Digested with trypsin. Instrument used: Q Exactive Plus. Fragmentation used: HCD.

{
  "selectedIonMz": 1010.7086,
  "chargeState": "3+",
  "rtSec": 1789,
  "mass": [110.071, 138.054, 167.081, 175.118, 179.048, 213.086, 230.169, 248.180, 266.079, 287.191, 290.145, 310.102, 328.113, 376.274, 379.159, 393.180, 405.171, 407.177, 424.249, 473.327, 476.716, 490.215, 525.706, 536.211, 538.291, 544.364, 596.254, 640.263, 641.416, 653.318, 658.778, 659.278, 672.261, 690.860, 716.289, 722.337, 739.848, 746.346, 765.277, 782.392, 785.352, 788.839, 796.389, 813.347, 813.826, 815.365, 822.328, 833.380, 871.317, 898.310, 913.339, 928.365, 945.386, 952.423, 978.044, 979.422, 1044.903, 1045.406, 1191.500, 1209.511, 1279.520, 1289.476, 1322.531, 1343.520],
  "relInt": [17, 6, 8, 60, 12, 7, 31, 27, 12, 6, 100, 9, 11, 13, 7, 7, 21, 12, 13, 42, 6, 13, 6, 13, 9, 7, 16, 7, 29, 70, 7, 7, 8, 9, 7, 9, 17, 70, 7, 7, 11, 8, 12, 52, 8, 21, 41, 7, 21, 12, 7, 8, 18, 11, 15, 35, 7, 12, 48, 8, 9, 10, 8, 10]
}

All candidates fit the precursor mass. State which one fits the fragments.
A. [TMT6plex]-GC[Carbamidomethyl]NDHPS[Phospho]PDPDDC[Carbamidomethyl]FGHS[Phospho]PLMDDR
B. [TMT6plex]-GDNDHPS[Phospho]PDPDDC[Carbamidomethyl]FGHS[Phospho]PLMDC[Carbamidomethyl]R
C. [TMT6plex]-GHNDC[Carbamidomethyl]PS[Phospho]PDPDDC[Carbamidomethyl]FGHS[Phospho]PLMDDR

C, i.e. [TMT6plex]-GHNDC[Carbamidomethyl]PS[Phospho]PDPDDC[Carbamidomethyl]FGHS[Phospho]PLMDDR.

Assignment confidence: almost certain, 99%
Peak annotations: Imm-H 110.07 | y1 175.12 | int PD 213.09 | intact tag 230.17 | b1 287.19 | y2 290.15 | int DPD 328.11 | y3 405.17 | b5 2+ 407.18 | b2 424.25 | y8-H3PO4 2+ 476.72 | b7-H3PO4 2+ 490.22 | y8 2+ 525.71 | y4 536.21 | b3 538.29 | b9-H3PO4 2+ 596.25 | b4 653.32 | y11-H3PO4 2+ 658.78 | y11-H3PO4 2+ iso1 659.28 | y12-H3PO4 2+ 716.29 | y6 746.35 | y12 2+ 765.28 | a5 785.35 | b5 813.35 | y7-H3PO4 815.37 | y14-H3PO4 2+ 822.33 | y14 2+ 871.32 | y7 913.34 | y16-H3PO4 2+ 928.37 | y8-H3PO4 952.42 | prec-H3PO4 3+ 978.04 | b7-H3PO4 979.42 | b9-H3PO4 1191.50 | b9 1289.48